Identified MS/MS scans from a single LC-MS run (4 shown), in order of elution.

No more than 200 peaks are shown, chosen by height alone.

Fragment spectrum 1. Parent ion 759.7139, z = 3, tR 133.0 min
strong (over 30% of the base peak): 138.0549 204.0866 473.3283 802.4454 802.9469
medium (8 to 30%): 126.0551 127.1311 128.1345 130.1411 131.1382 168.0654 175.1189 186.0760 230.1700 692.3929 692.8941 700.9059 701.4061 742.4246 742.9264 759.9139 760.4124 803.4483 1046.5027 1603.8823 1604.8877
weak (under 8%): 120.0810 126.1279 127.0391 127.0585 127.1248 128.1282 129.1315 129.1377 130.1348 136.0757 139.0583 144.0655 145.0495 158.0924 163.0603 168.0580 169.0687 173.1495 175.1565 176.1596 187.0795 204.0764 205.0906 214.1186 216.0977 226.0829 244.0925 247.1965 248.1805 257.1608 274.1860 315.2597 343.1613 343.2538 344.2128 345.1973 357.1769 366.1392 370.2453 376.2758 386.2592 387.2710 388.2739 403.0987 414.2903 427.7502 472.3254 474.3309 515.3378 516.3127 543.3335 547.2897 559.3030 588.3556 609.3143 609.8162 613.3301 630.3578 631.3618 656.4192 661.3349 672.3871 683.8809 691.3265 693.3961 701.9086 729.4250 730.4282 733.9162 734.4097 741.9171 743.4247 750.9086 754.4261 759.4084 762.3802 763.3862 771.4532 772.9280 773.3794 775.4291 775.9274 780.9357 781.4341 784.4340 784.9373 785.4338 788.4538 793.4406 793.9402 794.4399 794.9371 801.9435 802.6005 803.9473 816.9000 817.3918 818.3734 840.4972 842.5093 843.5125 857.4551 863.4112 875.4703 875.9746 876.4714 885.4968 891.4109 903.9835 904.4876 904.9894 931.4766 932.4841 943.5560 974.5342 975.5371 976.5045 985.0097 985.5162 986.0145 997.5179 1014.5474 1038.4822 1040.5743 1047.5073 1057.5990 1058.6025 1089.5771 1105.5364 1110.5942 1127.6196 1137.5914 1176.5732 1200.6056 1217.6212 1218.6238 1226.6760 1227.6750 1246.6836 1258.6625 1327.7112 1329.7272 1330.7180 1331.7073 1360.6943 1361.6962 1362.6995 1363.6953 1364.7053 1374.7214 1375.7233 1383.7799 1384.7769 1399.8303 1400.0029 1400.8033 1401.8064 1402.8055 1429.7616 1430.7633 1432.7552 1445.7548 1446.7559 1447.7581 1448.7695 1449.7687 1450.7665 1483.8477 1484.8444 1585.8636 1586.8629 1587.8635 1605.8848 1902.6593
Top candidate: [TMT6plex]-N[Glycan:HexNAc2Hex2Fuc1]NTIVNELVR
Certainty: probable, 90%
Error: -0.5 ppm
Matched intensity: 63%
Backbone bonds with an ion: 9 of 9
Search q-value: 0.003
Taxon: Homo sapiens
Observed mass: 2276.120 Da
Residues the ladder does not order: none
Fragment annotation: 175.1189 y1 +R, 274.1860 y2 +V, 387.2710 y3 +L, 516.3127 y4 +E, 630.3578 y5 +N, 729.4250 y6 +V, 842.5093 y7 +I, 943.5560 y8 +T, 1057.5990 y9 +N, 344.2128 b1 +[TMT6plex]-N, 1014.5474 b7, 158.0924 y1-NH3, 257.1608 y2-NH3, 613.3301 y5-NH3, 1040.5743 y9-NH3, 754.4261 b5-NH3, 997.5179 b7-NH3, 1110.5942 b8-NH3, 138.0549 HexNAc fragment oxonium, 144.0655 HexNAc fragment oxonium, 168.0654 HexNAc-2H2O oxonium, 186.0760 HexNAc-H2O oxonium, 204.0866 HexNAc oxonium, 366.1392 HexHexNAc oxonium, 700.9059 Y0++, 802.4454 Y1++, 875.4703 Y1+Fuc++, 903.9835 Y2++, 985.0097 Y3++, 1400.8033 Y0, 1603.8823 Y1, 214.1186 int VN, 216.0977 int NT, 226.0829 int NE-H2O, 244.0925 int NE, 343.1613 int VNE, 357.1769 int NEL, 230.1700 tag ion, 126.1279 tag reporter, 127.1248 tag reporter, 127.1311 tag reporter, 128.1282 tag reporter, 128.1345 tag reporter, 129.1315 tag reporter, 129.1377 tag reporter, 130.1348 tag reporter, 130.1411 tag reporter, 131.1382 tag reporter, 139.0583 HexNAc fragment oxonium isotope, 169.0687 HexNAc-2H2O oxonium isotope, 187.0795 HexNAc-H2O oxonium isotope, 205.0906 HexNAc oxonium isotope, 388.2739 y3 isotope, 631.3618 y5 isotope, 701.4061 Y0++ isotope, 701.9086 Y0++ 2nd isotope, 730.4282 y6 isotope, 802.9469 Y1++ isotope, 803.4483 Y1++ 2nd isotope, 803.9473 Y1++ 3rd isotope, 843.5125 y7 isotope, 875.9746 Y1+Fuc++ isotope, 904.4876 Y2++ isotope, 904.9894 Y2++ 2nd isotope, 985.5162 Y3++ isotope, 986.0145 Y3++ 2nd isotope, 1058.6025 y9 isotope, 1401.8064 Y0 isotope, 1402.8055 Y0 2nd isotope, 1604.8877 Y1 isotope, 1605.8848 Y1 2nd isotope

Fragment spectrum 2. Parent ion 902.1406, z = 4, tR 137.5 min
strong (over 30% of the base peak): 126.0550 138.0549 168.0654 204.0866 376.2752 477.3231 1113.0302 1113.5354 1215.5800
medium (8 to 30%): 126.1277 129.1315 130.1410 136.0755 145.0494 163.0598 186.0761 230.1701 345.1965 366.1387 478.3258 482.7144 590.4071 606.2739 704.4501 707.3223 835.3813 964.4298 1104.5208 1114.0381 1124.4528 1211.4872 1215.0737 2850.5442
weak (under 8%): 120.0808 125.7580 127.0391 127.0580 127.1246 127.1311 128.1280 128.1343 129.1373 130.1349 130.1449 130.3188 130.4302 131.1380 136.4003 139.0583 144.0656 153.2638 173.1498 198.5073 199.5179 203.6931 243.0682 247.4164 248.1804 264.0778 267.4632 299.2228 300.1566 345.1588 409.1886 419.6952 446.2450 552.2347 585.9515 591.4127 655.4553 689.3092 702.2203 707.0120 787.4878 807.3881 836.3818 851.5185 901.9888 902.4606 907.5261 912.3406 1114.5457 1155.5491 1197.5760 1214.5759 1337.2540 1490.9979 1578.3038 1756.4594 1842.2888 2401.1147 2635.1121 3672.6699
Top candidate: [TMT6plex]-DTC[Carbamidomethyl]TQEC[Carbamidomethyl]SYFN[Glycan:HexNAc2Hex6]ITK[TMT6plex] isolated at M+2
Certainty: probable, 90%
Matched intensity: 74%
Backbone bonds with an ion: 13 of 13
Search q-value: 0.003
Taxon: Homo sapiens
Observed mass: 3604.533 Da (M+2 peak)
Residues the ladder does not order: none
Fragment annotation: 376.2752 y1 +K[TMT6plex], 477.3231 y2 +T, 590.4071 y3 +I, 704.4501 y4 +N, 851.5185 y5 +F, 345.1965 b1 +[TMT6plex]-D, 446.2450 b2 +T, 606.2739 b3 +C[Carbamidomethyl], 707.3223 b4 +T, 835.3813 b5 +Q, 964.4298 b6 +E, 1124.4528 b7 +C[Carbamidomethyl], 1211.4872 b8 +S, 689.3092 b4-H2O, 807.3881 a5, 138.0549 HexNAc fragment oxonium, 144.0656 HexNAc fragment oxonium, 168.0654 HexNAc-2H2O oxonium, 186.0761 HexNAc-H2O oxonium, 204.0866 HexNAc oxonium, 366.1387 HexHexNAc oxonium, 1113.0302 Y0++, 1214.5759 Y1++, 120.0808 immonium F, 136.0755 immonium Y, 230.1701 tag ion, 126.1277 tag reporter, 127.1246 tag reporter, 127.1311 tag reporter, 128.1280 tag reporter, 128.1343 tag reporter, 129.1315 tag reporter, 129.1373 tag reporter, 130.1349 tag reporter, 130.1410 tag reporter, 130.1449 tag reporter, 131.1380 tag reporter, 139.0583 HexNAc fragment oxonium isotope, 478.3258 y2 isotope, 591.4127 y3 isotope, 836.3818 b5 isotope, 1113.5354 Y0++ isotope, 1114.0381 Y0++ 2nd isotope, 1114.5457 Y0++ 3rd isotope, 1215.0737 Y1++ isotope, 1215.5800 Y1++ 2nd isotope

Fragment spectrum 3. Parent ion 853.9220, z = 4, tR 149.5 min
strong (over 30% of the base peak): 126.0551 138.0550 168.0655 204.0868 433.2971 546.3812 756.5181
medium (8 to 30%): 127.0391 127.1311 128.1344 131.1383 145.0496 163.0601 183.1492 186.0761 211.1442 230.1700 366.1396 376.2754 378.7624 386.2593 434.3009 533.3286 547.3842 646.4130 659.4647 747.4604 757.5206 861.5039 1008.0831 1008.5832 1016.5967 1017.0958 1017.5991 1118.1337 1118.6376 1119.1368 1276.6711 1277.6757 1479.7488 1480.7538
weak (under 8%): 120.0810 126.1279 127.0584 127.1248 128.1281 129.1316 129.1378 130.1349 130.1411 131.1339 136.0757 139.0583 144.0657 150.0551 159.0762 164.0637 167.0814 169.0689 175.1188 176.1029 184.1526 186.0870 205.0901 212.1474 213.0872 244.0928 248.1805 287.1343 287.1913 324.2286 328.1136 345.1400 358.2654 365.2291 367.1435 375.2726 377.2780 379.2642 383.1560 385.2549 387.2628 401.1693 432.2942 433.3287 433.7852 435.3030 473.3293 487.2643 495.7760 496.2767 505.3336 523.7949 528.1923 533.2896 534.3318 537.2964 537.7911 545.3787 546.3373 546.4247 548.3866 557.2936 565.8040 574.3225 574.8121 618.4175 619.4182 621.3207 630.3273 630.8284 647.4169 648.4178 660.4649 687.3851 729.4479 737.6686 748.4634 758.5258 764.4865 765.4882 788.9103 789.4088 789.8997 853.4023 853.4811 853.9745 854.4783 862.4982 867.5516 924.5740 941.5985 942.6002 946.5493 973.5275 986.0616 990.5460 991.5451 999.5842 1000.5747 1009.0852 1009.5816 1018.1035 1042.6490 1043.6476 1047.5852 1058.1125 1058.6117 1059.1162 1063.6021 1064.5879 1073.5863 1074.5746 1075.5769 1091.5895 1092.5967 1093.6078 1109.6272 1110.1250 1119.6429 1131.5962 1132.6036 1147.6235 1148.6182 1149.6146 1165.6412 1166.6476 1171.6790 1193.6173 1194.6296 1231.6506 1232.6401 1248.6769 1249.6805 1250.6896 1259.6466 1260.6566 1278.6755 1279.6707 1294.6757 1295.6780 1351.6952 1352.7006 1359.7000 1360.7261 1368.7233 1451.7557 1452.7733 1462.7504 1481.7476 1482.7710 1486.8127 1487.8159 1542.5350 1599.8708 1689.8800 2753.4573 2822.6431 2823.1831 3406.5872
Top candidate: [TMT6plex]-GVFITN[Glycan:HexNAc2Hex6]ETGQPLIGK[TMT6plex] isolated at M+2
Certainty: probable, 90%
Matched intensity: 79%
Backbone bonds with an ion: 14 of 14
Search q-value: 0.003
Taxon: Homo sapiens
Observed mass: 3411.659 Da (M+2 peak)
Residues the ladder does not order: none
Fragment annotation: 376.2754 y1 +K[TMT6plex], 433.2971 y2 +G, 546.3812 y3 +I, 659.4647 y4 +L, 756.5181 y5 +P, 378.7624 y5++, 941.5985 y7 +GQ, 1042.6490 y8 +T, 287.1913 b1 +[TMT6plex]-G, 386.2593 b2 +V, 533.3286 b3 +F, 646.4130 b4 +I, 747.4604 b5 +T, 861.5039 b6 +N, 990.5460 b7 +E, 1091.5895 b8 +T, 1148.6182 b9 +G, 1276.6711 b10 +Q, 924.5740 y7-NH3, 729.4479 b5-H2O, 1073.5863 b8-H2O, 1074.5746 b8-NH3, 1131.5962 b9-NH3, 1259.6466 b10-NH3, 358.2654 a2, 505.3336 a3, 618.4175 a4, 1063.6021 a8, 1248.6769 a10, 138.0550 HexNAc fragment oxonium, 144.0657 HexNAc fragment oxonium, 168.0655 HexNAc-2H2O oxonium, 186.0761 HexNAc-H2O oxonium, 204.0868 HexNAc oxonium, 366.1396 HexHexNAc oxonium, 528.1923 Hex2HexNAc oxonium, 1016.5967 Y0++, 1118.1337 Y1++, 159.0762 int TG, 183.1492 int PL-CO, 186.0870 int GQ, 211.1442 int PL, 244.0928 int NE, 287.1343 int TGQ, 324.2286 int PLI, 345.1400 int TNE, 230.1700 tag ion, 126.1279 tag reporter, 127.1248 tag reporter, 127.1311 tag reporter, 128.1281 tag reporter, 128.1344 tag reporter, 129.1316 tag reporter, 129.1378 tag reporter, 130.1349 tag reporter, 130.1411 tag reporter, 131.1339 tag reporter, 131.1383 tag reporter, 139.0583 HexNAc fragment oxonium isotope, 169.0689 HexNAc-2H2O oxonium isotope, 184.1526 int PL-CO isotope, 205.0901 HexNAc oxonium isotope, 212.1474 int PL isotope, 367.1435 HexHexNAc oxonium isotope, 377.2780 y1 isotope, 379.2642 y5++ isotope, 387.2628 b2 isotope, 434.3009 y2 isotope, 435.3030 y2 2nd isotope, 534.3318 b3 isotope, 547.3842 y3 isotope, 548.3866 y3 2nd isotope, 619.4182 a4 isotope, 647.4169 b4 isotope, 648.4178 b4 2nd isotope, 660.4649 y4 isotope, 748.4634 b5 isotope, 757.5206 y5 isotope, 758.5258 y5 2nd isotope, 942.6002 y7 isotope, 991.5451 b7 isotope, 1017.0958 Y0++ isotope, 1017.5991 Y0++ 2nd isotope, 1018.1035 Y0++ 3rd isotope, 1043.6476 y8 isotope, 1075.5769 b8-NH3 isotope, 1092.5967 b8 isotope, 1093.6078 b8 2nd isotope, 1118.6376 Y1++ isotope, 1119.1368 Y1++ 2nd isotope, 1119.6429 Y1++ 3rd isotope, 1132.6036 b9-NH3 isotope, 1149.6146 b9 isotope, 1249.6805 a10 isotope, 1250.6896 a10 2nd isotope, 1260.6566 b10-NH3 isotope, 1277.6757 b10 isotope, 1278.6755 b10 2nd isotope, 1279.6707 b10 3rd isotope

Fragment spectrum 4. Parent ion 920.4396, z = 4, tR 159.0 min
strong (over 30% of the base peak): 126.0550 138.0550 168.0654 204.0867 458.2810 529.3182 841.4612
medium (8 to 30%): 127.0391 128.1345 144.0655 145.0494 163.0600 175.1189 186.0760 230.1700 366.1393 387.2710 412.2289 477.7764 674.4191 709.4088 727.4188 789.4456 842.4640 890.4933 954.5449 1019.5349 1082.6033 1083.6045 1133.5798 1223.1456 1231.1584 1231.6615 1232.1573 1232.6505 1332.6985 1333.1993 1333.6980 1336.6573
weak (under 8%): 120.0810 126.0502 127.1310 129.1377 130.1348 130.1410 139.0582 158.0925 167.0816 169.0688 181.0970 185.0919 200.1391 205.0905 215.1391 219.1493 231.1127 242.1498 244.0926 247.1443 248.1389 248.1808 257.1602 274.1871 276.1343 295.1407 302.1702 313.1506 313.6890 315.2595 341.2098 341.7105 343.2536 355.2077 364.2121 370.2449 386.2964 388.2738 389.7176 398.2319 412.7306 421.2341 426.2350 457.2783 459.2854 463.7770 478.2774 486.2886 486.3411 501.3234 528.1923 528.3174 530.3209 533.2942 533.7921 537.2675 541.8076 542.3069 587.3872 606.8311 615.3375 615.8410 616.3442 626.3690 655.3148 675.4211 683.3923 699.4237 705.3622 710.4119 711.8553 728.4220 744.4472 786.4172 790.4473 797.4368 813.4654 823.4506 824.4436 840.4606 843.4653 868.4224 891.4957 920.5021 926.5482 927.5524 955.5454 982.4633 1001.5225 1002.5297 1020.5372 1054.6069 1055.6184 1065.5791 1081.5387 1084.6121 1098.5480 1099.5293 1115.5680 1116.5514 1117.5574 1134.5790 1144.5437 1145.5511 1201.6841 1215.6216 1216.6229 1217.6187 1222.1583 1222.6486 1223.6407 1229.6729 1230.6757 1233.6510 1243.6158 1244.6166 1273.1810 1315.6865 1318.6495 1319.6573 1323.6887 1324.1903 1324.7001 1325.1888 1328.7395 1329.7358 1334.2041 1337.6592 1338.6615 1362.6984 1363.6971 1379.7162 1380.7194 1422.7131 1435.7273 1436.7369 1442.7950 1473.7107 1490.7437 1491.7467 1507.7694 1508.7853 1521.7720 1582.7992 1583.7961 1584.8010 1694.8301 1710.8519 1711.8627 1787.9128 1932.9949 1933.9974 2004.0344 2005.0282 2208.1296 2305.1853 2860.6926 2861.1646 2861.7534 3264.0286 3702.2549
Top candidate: [TMT6plex]-LDAPTNLQFVN[Glycan:HexNAc2Hex5]ETDSTVLVR isolated at M+1
Certainty: probable, 90%
Matched intensity: 74%
Backbone bonds with an ion: 19 of 19
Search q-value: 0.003
Taxon: Homo sapiens
Observed mass: 3677.729 Da (M+1 peak)
Residues the ladder does not order: none
Fragment annotation: 175.1189 y1 +R, 274.1871 y2 +V, 387.2710 y3 +L, 486.3411 y4 +V, 587.3872 y5 +T, 674.4191 y6 +S, 789.4456 y7 +D, 890.4933 y8 +T, 1019.5349 y9 +E, 1133.5798 y10 +N, 1379.7162 y12 +FV, 1507.7694 y13 +Q, 1932.9949 y17, 2004.0344 y18 +A, 343.2536 b1 +[TMT6plex]-L, 458.2810 b2 +D, 529.3182 b3 +A, 626.3690 b4 +P, 727.4188 b5 +T, 841.4612 b6 +N, 954.5449 b7 +L, 1082.6033 b8 +Q, 1229.6729 b9 +F, 1328.7395 b10 +V, 1442.7950 b11 +N, 370.2449 y3-NH3, 1001.5225 y9-H2O, 1116.5514 y10-NH3, 1215.6216 y11-NH3, 1362.6984 y12-NH3, 1490.7437 y13-NH3, 709.4088 b5-H2O, 823.4506 b6-H2O, 1065.5791 b8-NH3, 501.3234 a3, 699.4237 a5, 813.4654 a6, 926.5482 a7, 1054.6069 a8, 1201.6841 a9, 138.0550 HexNAc fragment oxonium, 144.0655 HexNAc fragment oxonium, 168.0654 HexNAc-2H2O oxonium, 186.0760 HexNAc-H2O oxonium, 204.0867 HexNAc oxonium, 366.1393 HexHexNAc oxonium, 528.1923 Hex2HexNAc oxonium, 1231.1584 Y0++, 1332.6985 Y1++, 219.1493 int FV-CO, 242.1498 int LQ, 244.0926 int NE, 247.1443 int FV, 248.1389 int QF-CO, 276.1343 int QF, 295.1407 int PTN-H2O, 313.1506 int PTN, 426.2350 int PTNL, 120.0810 immonium F, 230.1700 tag ion, 127.1310 tag reporter, 128.1345 tag reporter, 129.1377 tag reporter, 130.1348 tag reporter, 130.1410 tag reporter, 139.0582 HexNAc fragment oxonium isotope, 169.0688 HexNAc-2H2O oxonium isotope, 205.0905 HexNAc oxonium isotope, 388.2738 y3 isotope, 459.2854 b2 isotope, 530.3209 b3 isotope, 675.4211 y6 isotope, 710.4119 b5-H2O isotope, 728.4220 b5 isotope, 790.4473 y7 isotope, 842.4640 b6 isotope, 843.4653 b6 2nd isotope, 891.4957 y8 isotope, 927.5524 a7 isotope, 955.5454 b7 isotope, 1002.5297 y9-H2O isotope, 1020.5372 y9 isotope, 1055.6184 a8 isotope, 1083.6045 b8 isotope, 1084.6121 b8 2nd isotope, 1117.5574 y10-NH3 isotope, 1134.5790 y10 isotope, 1216.6229 y11-NH3 isotope, 1217.6187 y11-NH3 2nd isotope, 1230.6757 b9 isotope, 1231.6615 Y0++ isotope, 1232.1573 Y0++ 2nd isotope, 1232.6505 Y0++ 3rd isotope, 1329.7358 b10 isotope, 1333.1993 Y1++ isotope, 1333.6980 Y1++ 2nd isotope, 1334.2041 Y1++ 3rd isotope, 1363.6971 y12-NH3 isotope, 1380.7194 y12 isotope, 1491.7467 y13-NH3 isotope, 1508.7853 y13 isotope, 1933.9974 y17 isotope, 2005.0282 y18 isotope

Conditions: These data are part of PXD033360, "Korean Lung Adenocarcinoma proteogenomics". This sample is of Homo sapiens origin. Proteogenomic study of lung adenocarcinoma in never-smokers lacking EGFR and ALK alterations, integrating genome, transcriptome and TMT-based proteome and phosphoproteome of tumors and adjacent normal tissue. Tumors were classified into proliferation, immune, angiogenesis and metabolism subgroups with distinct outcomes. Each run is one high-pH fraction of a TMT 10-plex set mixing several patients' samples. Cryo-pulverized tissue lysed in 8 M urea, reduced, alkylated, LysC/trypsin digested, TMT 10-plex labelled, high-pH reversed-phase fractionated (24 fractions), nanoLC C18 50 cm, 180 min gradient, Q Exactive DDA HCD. Sample details: material: lung tissue; clinical group: never-smoker lung adenocarcinoma without EGFR or ALK alteration; extract: tryptic peptides, high-pH reversed-phase fraction, global proteome; fraction: 8. Proteolysis was carried out with trypsin. MS2 spectra: HCD, acquired on Q Exactive.